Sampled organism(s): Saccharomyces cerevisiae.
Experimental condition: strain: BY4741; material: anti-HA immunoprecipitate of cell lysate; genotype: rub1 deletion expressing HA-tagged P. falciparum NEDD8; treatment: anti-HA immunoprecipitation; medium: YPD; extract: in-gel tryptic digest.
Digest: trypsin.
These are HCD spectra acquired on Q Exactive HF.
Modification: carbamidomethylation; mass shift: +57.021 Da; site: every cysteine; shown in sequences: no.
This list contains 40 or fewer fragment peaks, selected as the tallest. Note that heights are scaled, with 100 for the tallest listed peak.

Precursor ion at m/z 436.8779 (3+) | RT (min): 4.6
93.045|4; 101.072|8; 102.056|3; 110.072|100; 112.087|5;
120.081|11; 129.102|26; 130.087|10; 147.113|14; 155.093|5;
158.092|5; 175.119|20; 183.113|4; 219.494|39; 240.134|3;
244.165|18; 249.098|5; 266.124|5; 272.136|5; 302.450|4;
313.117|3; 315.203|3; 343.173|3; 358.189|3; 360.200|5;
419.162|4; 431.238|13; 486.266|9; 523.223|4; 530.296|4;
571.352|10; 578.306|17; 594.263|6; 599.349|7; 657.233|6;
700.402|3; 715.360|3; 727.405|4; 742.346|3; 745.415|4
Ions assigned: imm(Q) = 101.072, imm(E) = 102.056, imm(H) = 110.072, imm(R-NH3) = 112.087, imm(F) = 120.081, y1-NH3 = 158.092, y1 = 175.119, b2-NH3 = 249.098, b2 = 266.124, y2-NH3 = 272.136, y3-NH3 = 343.173, y6(2+) = 358.189, y3 = 360.200, y4 = 431.238, b4 = 523.223, y5 = 578.306, b5 = 594.263, y6 = 715.360
Proposed peptides:
1) HQQEAHFAANR (confidence 99%)
Elemental formula: C55H81N21O17
Theoretical neutral mass: 1307.6119 Da
Precursor error: -0.0 ppm
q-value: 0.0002
Species: Saccharomyces cerevisiae
Precursor neutral mass: 1307.612 Da